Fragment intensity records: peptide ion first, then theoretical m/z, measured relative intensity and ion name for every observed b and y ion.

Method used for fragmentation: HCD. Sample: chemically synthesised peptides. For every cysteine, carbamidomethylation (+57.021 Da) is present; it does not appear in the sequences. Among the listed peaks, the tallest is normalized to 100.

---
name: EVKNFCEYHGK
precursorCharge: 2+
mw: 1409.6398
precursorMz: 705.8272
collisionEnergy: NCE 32
mz_array: [1264.542, 1207.520, 1182.536, 1070.461, 1054.441, 940.398, 907.398, 793.330, 778.355, 641.306, 633.299, 632.774, 618.325, 604.264, 591.772, 527.724, 504.257, 471.256, 470.703, 357.213, 341.193, 229.118, 204.134, 147.113]
intensity_array: [3, 5, 30, 3, 100, 67, 2, 49, 1, 17, 22, 8, 5, 3, 81, 8, 33, 11, 3, 4, 65, 7, 59, 11]
ion: ["b10", "b9", "y9", "b8", "y8", "y7", "b7", "y6", "b6", "y10^2", "y5", "b10^2", "b5", "b9^2", "y9^2", "y8^2", "y4", "b4", "y7^2", "b3", "y3", "b2", "y2", "y1"]

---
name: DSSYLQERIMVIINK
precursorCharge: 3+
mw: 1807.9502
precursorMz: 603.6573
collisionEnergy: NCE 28
mz_array: [1092.532, 979.448, 847.469, 830.517, 803.953, 760.437, 717.433, 678.905, 622.363, 586.392, 558.334, 493.813, 490.228, 487.324, 453.162, 374.240, 290.098, 261.156, 203.066, 147.113]
intensity_array: [3, 3, 4, 3, 100, 63, 6, 84, 60, 9, 17, 6, 3, 7, 4, 10, 5, 17, 22, 8]
ion: ["b9", "b8", "y14^2", "y7", "y13^2", "y12^2", "y6", "y11^2", "y10^2", "y5", "y9^2", "y8^2", "b8^2", "y4", "b4", "y3", "b3", "y2", "b2", "y1"]

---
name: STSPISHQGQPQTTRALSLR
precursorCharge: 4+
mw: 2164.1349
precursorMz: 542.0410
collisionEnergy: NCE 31
mz_array: [945.519, 896.992, 840.450, 796.934, 728.405, 710.347, 693.375, 664.376, 659.692, 635.865, 630.682, 598.331, 571.836, 560.636, 536.269, 531.625, 523.309, 486.256, 485.939, 459.280, 408.756, 381.560, 375.235, 373.172, 288.203, 276.119, 189.087, 175.119]
intensity_array: [1, 3, 18, 8, 20, 1, 4, 30, 100, 3, 92, 19, 50, 25, 1, 13, 2, 3, 1, 3, 1, 11, 1, 1, 1, 1, 24, 4]
ion: ["y17^2", "y16^2", "y15^2", "y14^2", "y13^2", "b7", "y19^3", "y12^2", "y18^3", "y11^2", "y17^3", "y16^3", "y10^2", "y15^3", "b15^3", "y14^3", "y9^2", "b5", "y13^3", "y8^2", "y7^2", "y10^3", "y3", "b4", "y2", "b3", "b2", "y1"]

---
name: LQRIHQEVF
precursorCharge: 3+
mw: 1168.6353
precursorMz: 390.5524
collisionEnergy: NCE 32
mz_array: [905.495, 776.453, 648.394, 511.335, 502.785, 453.251, 398.251, 388.730, 324.701, 265.155, 242.150, 166.086]
intensity_array: [8, 8, 100, 12, 2, 46, 25, 94, 27, 1, 4, 88]
ion: ["b7", "b6", "b5", "b4", "b8^2", "b7^2", "b3", "b6^2", "b5^2", "y2", "b2", "y1"]

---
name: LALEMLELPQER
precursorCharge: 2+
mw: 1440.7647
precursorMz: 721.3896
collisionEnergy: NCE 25
mz_array: [1328.688, 1267.660, 1257.651, 1144.567, 1015.524, 1010.559, 913.506, 884.484, 800.422, 771.400, 671.380, 664.848, 642.357, 629.329, 572.787, 558.296, 529.273, 508.266, 442.745, 432.220, 427.255, 304.162, 298.213, 185.128, 175.119]
intensity_array: [1, 1, 8, 28, 48, 1, 18, 59, 31, 72, 15, 2, 47, 14, 2, 28, 100, 5, 1, 2, 19, 2, 13, 17, 4]
ion: ["y11", "b11", "y10", "y9", "y8", "b9", "b8", "y7", "b7", "y6", "b6", "y11^2", "y5", "y10^2", "y9^2", "b5", "y4", "y8^2", "y7^2", "y3", "b4", "y2", "b3", "b2", "y1"]

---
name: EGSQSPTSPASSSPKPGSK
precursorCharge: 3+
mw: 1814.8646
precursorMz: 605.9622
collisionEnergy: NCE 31
mz_array: [1230.632, 1129.585, 1042.553, 945.500, 874.463, 815.408, 787.431, 771.892, 707.862, 700.399, 664.346, 615.820, 613.367, 565.296, 521.780, 489.194, 437.735, 402.162, 388.219, 307.187, 274.103, 187.071, 147.113]
intensity_array: [3, 5, 17, 3, 8, 4, 5, 2, 52, 2, 100, 10, 8, 19, 23, 2, 2, 3, 13, 2, 3, 5, 2]
ion: ["y13", "y12", "y11", "y10", "y9", "y17^2", "y8", "y16^2", "y15^2", "y7", "y14^2", "y13^2", "y6", "y12^2", "y11^2", "b5", "y9^2", "b4", "y4", "y6^2", "b3", "b2", "y1"]

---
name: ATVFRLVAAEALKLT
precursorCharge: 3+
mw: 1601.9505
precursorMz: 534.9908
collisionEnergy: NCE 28
mz_array: [1242.720, 1129.636, 1058.599, 1028.635, 929.557, 915.551, 858.520, 816.483, 787.482, 766.464, 745.445, 742.453, 715.940, 688.414, 685.911, 674.408, 666.406, 621.864, 592.872, 575.330, 565.322, 545.366, 529.803, 474.329, 465.282, 429.763, 419.229, 408.745, 394.245, 373.226, 361.245, 344.711, 337.708, 288.169, 273.186, 272.160, 237.668, 233.150, 173.092, 120.066]
intensity_array: [5, 4, 5, 1, 16, 2, 33, 29, 35, 12, 26, 13, 100, 32, 1, 39, 62, 1, 9, 9, 4, 53, 10, 30, 10, 22, 1, 5, 17, 14, 32, 15, 4, 5, 4, 2, 1, 12, 56, 18]
ion: ["b12", "b11", "b10", "y10", "b9", "y9", "b8", "y8", "b7", "y14^2", "y7", "b14^2", "y13^2", "b6", "b13^2", "y6", "y12^2", "b12^2", "y11^2", "b5", "b11^2", "y5", "b10^2", "y4", "b9^2", "b8^2", "b4", "y8^2", "b7^2", "y7^2", "y3", "b6^2", "y6^2", "b5^2", "y5^2", "b3", "y4^2", "y2", "b2", "y1"]

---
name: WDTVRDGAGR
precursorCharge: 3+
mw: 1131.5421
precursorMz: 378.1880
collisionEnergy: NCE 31
mz_array: [773.358, 475.226, 473.739, 416.225, 365.701, 360.199, 316.167, 303.178, 232.140, 175.119]
intensity_array: [2, 17, 100, 65, 13, 23, 8, 2, 5, 9]
ion: ["b6", "y5", "y9^2", "y8^2", "y7^2", "y4", "y6^2", "y3", "y2", "y1"]

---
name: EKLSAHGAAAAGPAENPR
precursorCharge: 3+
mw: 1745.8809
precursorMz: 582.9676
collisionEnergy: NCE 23
mz_array: [1081.538, 1064.548, 1024.517, 1007.527, 953.480, 936.490, 882.443, 865.453, 811.406, 794.416, 745.379, 740.369, 738.365, 723.378, 688.837, 683.347, 681.344, 666.357, 645.321, 616.823, 609.802, 586.294, 581.304, 541.273, 532.778, 515.257, 504.267, 477.244, 468.749, 441.725, 433.230, 406.206, 397.711, 386.215, 371.229, 370.688, 362.193, 342.177, 333.682, 272.172, 258.145]
intensity_array: [1, 26, 1, 17, 7, 11, 12, 3, 33, 1, 40, 79, 3, 1, 10, 82, 5, 3, 1, 6, 4, 12, 4, 3, 70, 13, 62, 3, 32, 4, 14, 14, 8, 7, 2, 58, 1, 100, 1, 5, 1]
ion: ["y12", "b12", "y11", "b11", "y10", "b10", "y9", "b9", "y8", "b8", "y16^2", "y7", "b16^2", "b7", "y15^2", "y6", "b15^2", "b6", "y14^2", "b14^2", "y13^2", "y5", "b13^2", "y12^2", "b12^2", "y4", "b11^2", "y10^2", "b10^2", "y9^2", "b9^2", "y8^2", "b8^2", "y3", "b3", "y7^2", "b7^2", "y6^2", "b6^2", "y2", "b2"]